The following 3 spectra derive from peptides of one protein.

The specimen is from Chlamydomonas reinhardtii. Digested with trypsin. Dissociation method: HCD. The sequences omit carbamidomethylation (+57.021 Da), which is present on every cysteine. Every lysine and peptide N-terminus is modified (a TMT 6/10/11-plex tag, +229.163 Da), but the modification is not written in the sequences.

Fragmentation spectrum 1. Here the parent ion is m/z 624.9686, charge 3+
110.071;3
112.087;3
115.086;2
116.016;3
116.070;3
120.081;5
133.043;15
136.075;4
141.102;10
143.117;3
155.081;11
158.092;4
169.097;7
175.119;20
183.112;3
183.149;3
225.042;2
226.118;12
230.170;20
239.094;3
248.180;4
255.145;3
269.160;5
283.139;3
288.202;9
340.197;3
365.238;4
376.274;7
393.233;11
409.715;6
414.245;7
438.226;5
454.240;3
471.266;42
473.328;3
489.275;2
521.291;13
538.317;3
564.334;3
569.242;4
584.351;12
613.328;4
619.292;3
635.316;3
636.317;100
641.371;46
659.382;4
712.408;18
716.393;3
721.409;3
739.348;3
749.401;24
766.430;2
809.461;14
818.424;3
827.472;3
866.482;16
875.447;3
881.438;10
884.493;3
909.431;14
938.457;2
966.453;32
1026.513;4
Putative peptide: YQDLCGPAGLGGS(+79.97)LR
Confidence in the match: 99%
Assignments:
110.071;3 unknown
112.087;3 immonium R-17
115.086;2 unknown
116.016;3 unknown
116.070;3 unknown
120.081;5 unknown
133.043;15 immonium C(cam)
136.075;4 immonium Y
141.102;10 int PA-28
143.117;3 unknown
155.081;11 int GP
158.092;4 y(1)-17
169.097;7 int PA
175.119;20 y(1)
183.112;3 unknown
183.149;3 unknown
225.042;2 unknown
226.118;12 int GPA
230.170;20 tag ion
239.094;3 unknown
248.180;4 unknown
255.145;3 unknown
269.160;5 unknown
283.139;3 int GPAG
288.202;9 y(2)
340.197;3 unknown
365.238;4 a(1)
376.274;7 unknown
393.233;11 b(1)
409.715;6 unknown
414.245;7 y(4)-98
438.226;5 unknown
454.240;3 unknown
471.266;42 y(5)-98
473.328;3 unknown
489.275;2 unknown
521.291;13 b(2)
538.317;3 unknown
564.334;3 unknown
569.242;4 y(5)
584.351;12 y(6)-98
613.328;4 unknown
619.292;3 y(12)^2
635.316;3 unknown
636.317;100 b(3)
641.371;46 y(7)-98
659.382;4 unknown
712.408;18 y(8)-98
716.393;3 unknown
721.409;3 a(4)
739.348;3 y(7)
749.401;24 b(4)
766.430;2 unknown
809.461;14 y(9)-98
818.424;3 unknown
827.472;3 unknown
866.482;16 y(10)-98
875.447;3 unknown
881.438;10 a(5)
884.493;3 unknown
909.431;14 b(5)
938.457;2 a(6)
966.453;32 b(6)
1026.513;4 y(11)-98

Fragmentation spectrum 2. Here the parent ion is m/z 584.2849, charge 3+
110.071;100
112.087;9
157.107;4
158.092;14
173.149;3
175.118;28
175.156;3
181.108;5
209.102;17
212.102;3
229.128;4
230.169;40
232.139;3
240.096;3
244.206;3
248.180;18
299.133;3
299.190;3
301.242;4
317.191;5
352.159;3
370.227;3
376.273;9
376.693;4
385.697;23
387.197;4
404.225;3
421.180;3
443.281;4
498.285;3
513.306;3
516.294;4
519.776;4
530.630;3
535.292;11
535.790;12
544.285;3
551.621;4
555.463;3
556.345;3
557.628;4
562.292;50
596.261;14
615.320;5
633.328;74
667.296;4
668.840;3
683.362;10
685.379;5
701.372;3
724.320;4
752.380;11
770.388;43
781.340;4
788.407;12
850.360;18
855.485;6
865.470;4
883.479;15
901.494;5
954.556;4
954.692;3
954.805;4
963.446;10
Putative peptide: S(+79.97)AGAAGGSLHASASAAR
Confidence in the match: 99%
Assignments:
110.071;100 immonium H
112.087;9 immonium R-17
157.107;4 y(1)-18
158.092;14 y(1)-17
173.149;3 unknown
175.118;28 y(1)
175.156;3 unknown
181.108;5 int HA-28
209.102;17 int HA
212.102;3 unknown
229.128;4 y(2)-17
230.169;40 tag ion
232.139;3 unknown
240.096;3 unknown
244.206;3 unknown
248.180;18 unknown
299.133;3 unknown
299.190;3 unknown
301.242;4 unknown
317.191;5 y(3)
352.159;3 unknown
370.227;3 b(2)-98
376.273;9 unknown
376.693;4 y(8)-18^2
385.697;23 y(8)^2
387.197;4 y(4)-17
404.225;3 y(4)
421.180;3 unknown
443.281;4 unknown
498.285;3 b(4)-98
513.306;3 unknown
516.294;4 unknown
519.776;4 unknown
530.630;3 unknown
535.292;11 unknown
535.790;12 unknown
544.285;3 y(6)-18
551.621;4 precursor-98^3
555.463;3 unknown
556.345;3 unknown
557.628;4 unknown
562.292;50 y(6)
596.261;14 b(4)
615.320;5 y(7)-18
633.328;74 y(7)
667.296;4 b(5)
668.840;3 b(14)-98^2
683.362;10 b(7)-98
685.379;5 unknown
701.372;3 unknown
724.320;4 b(6)
752.380;11 y(8)-18
770.388;43 y(8)
781.340;4 b(7)
788.407;12 unknown
850.360;18 b(8)-18
855.485;6 unknown
865.470;4 unknown
883.479;15 unknown
901.494;5 unknown
954.556;4 unknown
954.692;3 unknown
954.805;4 unknown
963.446;10 b(9)-18

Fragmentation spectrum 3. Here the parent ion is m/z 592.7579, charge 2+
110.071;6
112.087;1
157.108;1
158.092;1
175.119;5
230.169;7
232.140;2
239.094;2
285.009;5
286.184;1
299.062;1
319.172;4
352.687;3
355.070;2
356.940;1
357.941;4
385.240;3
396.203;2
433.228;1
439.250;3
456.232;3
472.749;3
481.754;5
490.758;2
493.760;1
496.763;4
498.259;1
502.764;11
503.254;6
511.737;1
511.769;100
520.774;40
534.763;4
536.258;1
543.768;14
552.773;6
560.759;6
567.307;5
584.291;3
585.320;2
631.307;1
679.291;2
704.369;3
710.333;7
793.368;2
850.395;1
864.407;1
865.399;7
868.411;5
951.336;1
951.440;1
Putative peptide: M(+15.99)GS(+79.97)QHSGR
Confidence in the match: 99%
Assignments:
110.071;6 immonium H
112.087;1 immonium R-17
157.108;1 y(1)-18
158.092;1 y(1)-17
175.119;5 y(1)
230.169;7 tag ion
232.140;2 y(2)
239.094;2 unknown
285.009;5 unknown
286.184;1 unknown
299.062;1 unknown
319.172;4 y(3)
352.687;3 unknown
355.070;2 unknown
356.940;1 unknown
357.941;4 unknown
385.240;3 unknown
396.203;2 unknown
433.228;1 unknown
439.250;3 unknown
456.232;3 y(4)
472.749;3 unknown
481.754;5 unknown
490.758;2 unknown
493.760;1 unknown
496.763;4 unknown
498.259;1 unknown
502.764;11 unknown
503.254;6 unknown
511.737;1 unknown
511.769;100 unknown
520.774;40 unknown
534.763;4 unknown
536.258;1 unknown
543.768;14 precursor-98^2
552.773;6 unknown
560.759;6 precursor-64^2
567.307;5 unknown
584.291;3 y(5)
585.320;2 unknown
631.307;1 b(4)-98
679.291;2 unknown
704.369;3 unknown
710.333;7 y(7)-98
793.368;2 unknown
850.395;1 unknown
864.407;1 unknown
865.399;7 unknown
868.411;5 unknown
951.336;1 unknown
951.440;1 unknown

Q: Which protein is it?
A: Flagellar associated protein (CHLRE_12g536600v5, A0A2K3D574).